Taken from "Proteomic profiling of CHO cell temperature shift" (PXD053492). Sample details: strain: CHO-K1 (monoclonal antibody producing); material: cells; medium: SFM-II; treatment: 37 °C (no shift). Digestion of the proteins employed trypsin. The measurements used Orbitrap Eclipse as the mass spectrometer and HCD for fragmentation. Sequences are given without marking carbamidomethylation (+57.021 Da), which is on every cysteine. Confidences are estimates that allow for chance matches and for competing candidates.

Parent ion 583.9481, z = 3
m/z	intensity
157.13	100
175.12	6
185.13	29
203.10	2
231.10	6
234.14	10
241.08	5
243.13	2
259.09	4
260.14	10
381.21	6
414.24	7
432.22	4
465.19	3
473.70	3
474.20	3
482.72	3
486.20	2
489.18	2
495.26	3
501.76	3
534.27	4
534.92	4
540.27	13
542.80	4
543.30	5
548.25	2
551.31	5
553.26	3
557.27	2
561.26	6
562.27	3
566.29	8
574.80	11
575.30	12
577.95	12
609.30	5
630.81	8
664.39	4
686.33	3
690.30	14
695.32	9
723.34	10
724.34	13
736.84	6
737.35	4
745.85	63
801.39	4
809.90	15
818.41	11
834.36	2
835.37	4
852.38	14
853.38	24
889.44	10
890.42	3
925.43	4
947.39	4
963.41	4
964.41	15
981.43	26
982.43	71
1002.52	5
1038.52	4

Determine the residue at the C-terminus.
Arginine, symbol R.

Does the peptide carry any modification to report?
Nope.

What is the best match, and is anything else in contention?
MKTEEELAKEEQER (very high)

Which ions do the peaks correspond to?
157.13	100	n/a
175.12	6	y1+
185.13	29	n/a
203.10	2	n/a
231.10	6	n/a
234.14	10	n/a
241.08	5	n/a
243.13	2	n/a
259.09	4	n/a
260.14	10	b2+
381.21	6	n/a
414.24	7	n/a
432.22	4	y3+
465.19	3	n/a
473.70	3	n/a
474.20	3	n/a
482.72	3	n/a
486.20	2	n/a
489.18	2	internal-TEEE
495.26	3	n/a
501.76	3	y8++
534.27	4	n/a
534.92	4	n/a
540.27	13	y13+++
542.80	4	n/a
543.30	5	n/a
548.25	2	n/a
551.31	5	n/a
553.26	3	n/a
557.27	2	y9-H2O++
561.26	6	y4+
562.27	3	n/a
566.29	8	y9++
574.80	11	n/a
575.30	12	n/a
577.95	12	p-H2O+++
609.30	5	n/a
630.81	8	y10++
664.39	4	n/a
686.33	3	y11-H2O++
690.30	14	y5+
695.32	9	y11++
723.34	10	n/a
724.34	13	n/a
736.84	6	y12-H2O++
737.35	4	n/a
745.85	63	y12++
801.39	4	y13-NH3++
809.90	15	y13++
818.41	11	y6+
834.36	2	n/a
835.37	4	n/a
852.38	14	n/a
853.38	24	n/a
889.44	10	y7+
890.42	3	n/a
925.43	4	n/a
947.39	4	n/a
963.41	4	n/a
964.41	15	n/a
981.43	26	n/a
982.43	71	n/a
1002.52	5	y8+
1038.52	4	n/a
Probable co-eluting peptide: AIEENNNFSK, charge 2, m/z 583.28; its peaks: b2+ 185.13, y2+ 234.14, y3+ 381.21, y5+ 609.30, y6+ 723.34, y7+ 852.38, y8+ 981.43